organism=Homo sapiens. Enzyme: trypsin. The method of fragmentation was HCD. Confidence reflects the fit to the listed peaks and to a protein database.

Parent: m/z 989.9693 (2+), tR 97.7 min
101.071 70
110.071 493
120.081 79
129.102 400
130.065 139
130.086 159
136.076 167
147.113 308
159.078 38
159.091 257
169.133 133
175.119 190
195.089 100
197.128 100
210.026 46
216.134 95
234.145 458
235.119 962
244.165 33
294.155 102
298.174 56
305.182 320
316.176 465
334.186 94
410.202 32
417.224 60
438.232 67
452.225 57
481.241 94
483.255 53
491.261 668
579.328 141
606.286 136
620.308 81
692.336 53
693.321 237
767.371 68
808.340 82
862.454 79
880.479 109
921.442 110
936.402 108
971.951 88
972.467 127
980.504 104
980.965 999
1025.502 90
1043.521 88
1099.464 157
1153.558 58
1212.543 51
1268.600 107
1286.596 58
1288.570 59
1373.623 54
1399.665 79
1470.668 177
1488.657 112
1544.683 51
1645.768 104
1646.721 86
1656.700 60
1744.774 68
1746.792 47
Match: HPVTGQFLYQDSN(deam)WASK (0.99)
Calculated mass: 1977.9221 Da; Error: +1.0 ppm; Explained intensity: 82%; Organism: Homo sapiens
Explained peaks: 101.071 is imm Q | 110.071 is imm H | 120.081 is imm F | 129.102 is y1-18 | 130.086 is y1-17 | 136.076 is imm Y | 147.113 is y1 | 159.091 is imm W | 169.133 is internal-PV-28 | 197.128 is internal-PV | 216.134 is y2-18 | 234.145 is y2 | 235.119 is b2 | 298.174 is internal-PVT | 305.182 is y3 | 316.176 is b3-18 | 334.186 is b3 | 417.224 is b4-18 | 483.255 is internal-PVTGQ | 491.261 is y4 | 606.286 is y5 | 620.308 is b6 | 693.321 is y6 | 767.371 is b7 | 808.340 is y7 | 862.454 is b8-18 | 880.479 is b8 | 921.442 is y16^2 | 936.402 is y8 | 980.965 is prec-18^2 | 1025.502 is b9-18 | 1043.521 is b9 | 1099.464 is y9 | 1153.558 is b10-18 | 1212.543 is y10 | 1268.600 is b11-18 | 1286.596 is b11 | 1373.623 is b12 | 1470.668 is b13-18 | 1488.657 is b13 | 1544.683 is y13 | 1645.768 is y14